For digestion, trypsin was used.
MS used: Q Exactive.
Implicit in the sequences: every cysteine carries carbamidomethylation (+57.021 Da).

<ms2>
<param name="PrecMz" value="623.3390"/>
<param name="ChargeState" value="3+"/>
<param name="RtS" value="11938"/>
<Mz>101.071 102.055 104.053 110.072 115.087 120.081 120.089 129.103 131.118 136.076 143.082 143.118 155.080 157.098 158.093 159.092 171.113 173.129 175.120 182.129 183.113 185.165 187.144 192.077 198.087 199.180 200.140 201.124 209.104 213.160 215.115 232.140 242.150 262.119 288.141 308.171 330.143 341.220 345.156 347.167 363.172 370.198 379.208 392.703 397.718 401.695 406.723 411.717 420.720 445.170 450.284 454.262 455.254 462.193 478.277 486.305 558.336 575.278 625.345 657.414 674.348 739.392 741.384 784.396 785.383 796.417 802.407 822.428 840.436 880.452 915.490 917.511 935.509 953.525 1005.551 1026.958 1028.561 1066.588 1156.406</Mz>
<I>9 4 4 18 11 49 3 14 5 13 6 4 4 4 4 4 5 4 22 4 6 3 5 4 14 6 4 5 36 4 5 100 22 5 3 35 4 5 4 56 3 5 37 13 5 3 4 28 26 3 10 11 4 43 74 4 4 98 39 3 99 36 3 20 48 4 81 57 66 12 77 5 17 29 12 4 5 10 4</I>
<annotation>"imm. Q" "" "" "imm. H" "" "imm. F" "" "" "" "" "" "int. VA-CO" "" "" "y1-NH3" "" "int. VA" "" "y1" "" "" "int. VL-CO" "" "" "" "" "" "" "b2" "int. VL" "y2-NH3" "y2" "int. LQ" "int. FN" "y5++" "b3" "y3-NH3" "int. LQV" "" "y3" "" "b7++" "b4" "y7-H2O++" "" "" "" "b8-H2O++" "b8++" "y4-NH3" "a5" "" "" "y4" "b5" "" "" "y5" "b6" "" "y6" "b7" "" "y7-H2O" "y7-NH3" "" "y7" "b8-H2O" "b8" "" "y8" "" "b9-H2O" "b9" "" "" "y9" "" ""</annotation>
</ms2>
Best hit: AHVAVFNTLLQVLDDGR
Match confidence: 0.99
Modified residues: none
Formula: C83H134N24O25
Theoretical neutral mass: 1866.9952 Da
Matched intensity: 85%
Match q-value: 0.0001
Neutral mass: 1866.995 Da
Residues whose order the peaks leave open: A1-H2